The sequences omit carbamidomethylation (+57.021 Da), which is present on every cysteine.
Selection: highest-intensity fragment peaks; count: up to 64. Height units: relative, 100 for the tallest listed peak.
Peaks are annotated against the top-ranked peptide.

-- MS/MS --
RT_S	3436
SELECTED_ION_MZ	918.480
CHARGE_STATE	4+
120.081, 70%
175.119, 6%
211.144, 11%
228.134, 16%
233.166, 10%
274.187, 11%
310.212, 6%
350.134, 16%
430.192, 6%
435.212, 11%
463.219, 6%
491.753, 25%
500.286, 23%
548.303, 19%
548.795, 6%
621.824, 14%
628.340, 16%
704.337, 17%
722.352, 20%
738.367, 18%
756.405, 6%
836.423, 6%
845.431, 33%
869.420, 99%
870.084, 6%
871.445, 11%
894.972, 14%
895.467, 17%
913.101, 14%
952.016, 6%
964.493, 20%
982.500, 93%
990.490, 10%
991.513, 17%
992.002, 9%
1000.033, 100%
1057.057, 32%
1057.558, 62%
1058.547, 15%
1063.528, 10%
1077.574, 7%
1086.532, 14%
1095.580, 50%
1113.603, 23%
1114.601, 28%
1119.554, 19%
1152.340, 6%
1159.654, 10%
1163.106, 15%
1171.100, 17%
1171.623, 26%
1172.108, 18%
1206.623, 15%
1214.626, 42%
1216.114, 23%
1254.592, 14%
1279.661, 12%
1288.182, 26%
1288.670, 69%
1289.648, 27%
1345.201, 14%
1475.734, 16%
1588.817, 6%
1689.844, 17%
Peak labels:
175.12: y1 +R
274.19: y2 +V
500.29: y4 +PE
628.34: y5 +Q
756.41: y6 +Q
990.49: y8 +SF
1119.55: y9 +E
1475.73: y13
738.37: y13^2
1588.82: y14 +L
1689.84: y15 +T
845.43: y15^2
894.97: y16^2 +V
1000.03: y18^2 +PL
1057.06: y19^2 +N
1113.60: y20^2 +L
1171.10: y21^2 +D
1214.63: y22^2 +S
1288.18: y23^2 +F
722.35: b7
869.42: b8 +F
435.21: b8^2
982.50: b9 +I
491.75: b9^2
1095.58: b10 +L
548.30: b10^2
621.82: b11^2 +F
836.42: b15^2
1057.56: b29^3
991.51: y18-NH3^2
1279.66: y23-NH3^2
704.34: b7-H2O
964.49: b9-H2O
1077.57: b10-H2O
211.14: internal-PL
228.13: internal-LN
310.21: internal-PLV
350.13: internal-FSD
430.19: internal-SDLN
463.22: internal-LFSD
120.08: imm(F)
895.47: y16^2 iso1
Putative IDs: {"ESHPATVFILFSDLNPLVTLGGNKESFQQPEVR selected as M+1": "high"}
Cleavages seen: 20 of 32; Source protein: NAD-capped RNA hydrolase NUDT12 (NUDT12, Q9BQG2); Location: 143-175

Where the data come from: The biological source of the sample is Homo sapiens. Digestion: trypsin. Fragmentation: HCD.